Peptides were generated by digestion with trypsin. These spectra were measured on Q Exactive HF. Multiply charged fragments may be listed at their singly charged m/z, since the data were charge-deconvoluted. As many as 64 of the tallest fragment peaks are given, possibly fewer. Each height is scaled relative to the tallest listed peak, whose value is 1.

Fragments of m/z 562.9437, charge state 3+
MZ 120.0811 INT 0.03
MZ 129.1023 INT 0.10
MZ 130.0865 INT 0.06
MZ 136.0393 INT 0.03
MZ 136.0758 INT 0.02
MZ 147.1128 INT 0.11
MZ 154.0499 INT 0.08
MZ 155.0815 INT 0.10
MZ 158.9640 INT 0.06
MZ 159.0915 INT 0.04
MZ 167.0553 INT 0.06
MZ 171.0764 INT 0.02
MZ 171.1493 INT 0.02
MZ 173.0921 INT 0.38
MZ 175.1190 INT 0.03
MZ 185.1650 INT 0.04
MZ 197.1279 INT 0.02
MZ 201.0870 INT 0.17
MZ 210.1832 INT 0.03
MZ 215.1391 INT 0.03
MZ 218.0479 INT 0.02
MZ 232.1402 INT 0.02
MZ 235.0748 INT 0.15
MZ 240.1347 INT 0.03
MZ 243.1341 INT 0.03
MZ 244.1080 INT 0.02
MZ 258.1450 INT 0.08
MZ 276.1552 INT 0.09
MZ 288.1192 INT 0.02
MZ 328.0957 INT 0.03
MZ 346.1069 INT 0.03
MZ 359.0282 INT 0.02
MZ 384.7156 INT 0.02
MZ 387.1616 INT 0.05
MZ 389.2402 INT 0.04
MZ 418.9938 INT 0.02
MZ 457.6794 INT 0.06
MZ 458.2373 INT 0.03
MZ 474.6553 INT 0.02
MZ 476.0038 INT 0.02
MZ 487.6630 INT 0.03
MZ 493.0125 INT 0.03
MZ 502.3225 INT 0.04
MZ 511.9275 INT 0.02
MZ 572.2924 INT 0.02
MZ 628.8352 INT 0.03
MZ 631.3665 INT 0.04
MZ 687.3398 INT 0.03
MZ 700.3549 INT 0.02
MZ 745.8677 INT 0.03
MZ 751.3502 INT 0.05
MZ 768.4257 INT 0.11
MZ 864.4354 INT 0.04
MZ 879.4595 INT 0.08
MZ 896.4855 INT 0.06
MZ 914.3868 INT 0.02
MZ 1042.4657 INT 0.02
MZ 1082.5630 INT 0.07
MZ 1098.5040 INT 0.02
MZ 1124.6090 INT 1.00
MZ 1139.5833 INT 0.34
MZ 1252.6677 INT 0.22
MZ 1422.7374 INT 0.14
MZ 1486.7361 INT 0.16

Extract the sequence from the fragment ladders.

Precursor record: m/z 562.9437 | charge 3+ | neutral mass 1685.809 Da.

In the y series, reading runs from the C-terminus and begins at water plus a proton (19.018):
y1 147.1128: +128.0950 = K
y2 276.1552: +129.0424 = E
y3 389.2402: +113.0850 = L/I
y4 502.3225: +113.0823 = L/I
y5 631.3665: +129.0440 = E
y6 768.4257: +137.0592 = H
y7 896.4855: +128.0598 = Q
y8 1082.5630: +186.0775 = W
y9 1139.5833: +57.0203 = G
y10 1252.6677: +113.0844 = L/I
y12 1486.7361: +234.0684 = tentatively M(+15.99) + S, order unknown
From the end of the y ladder to the whole peptide (MH+): 200.08 = tentatively A + E, order unknown

Take a proton (1.007) as the start and read the b series from the N-terminus:
b2 201.0870: +200.0797 = tentatively A + E, order unknown
b3 288.1192: +87.0322 = S

Across the two ladders, b 288.1192 to the complement of y 1252.6677: 147.04 = M(+15.99)

What the steps support is (200.0797 Da)SM[+15.9949]LGWQHELLEK; they leave the rest open. Mass does not tell L from I, so L stands for either.

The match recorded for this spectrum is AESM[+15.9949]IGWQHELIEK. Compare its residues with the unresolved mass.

Gap 200.0797 -> AE (200.080)
Total: 1685.808 Da calculated, 1685.809 Da from the precursor.

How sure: 0.99
Annotation:
147.11  y1
276.16  y2
389.24  y3
502.32  y4
631.37  y5
768.43  y6
384.72  y6^2
896.49  y7
1082.56  y8
1139.58  y9
1252.67  y10
700.35  y11^2
1486.74  y12
201.09  b2
288.12  b3
129.10  y1-18
130.09  y1-17
258.15  y2-18
879.46  y7-17
1422.74  y12-64
173.09  a2
215.14  int(EL-28)
235.07  int(SM[+15.9949])
243.13  int(EL)
244.11  int(GW)
159.09  immonium W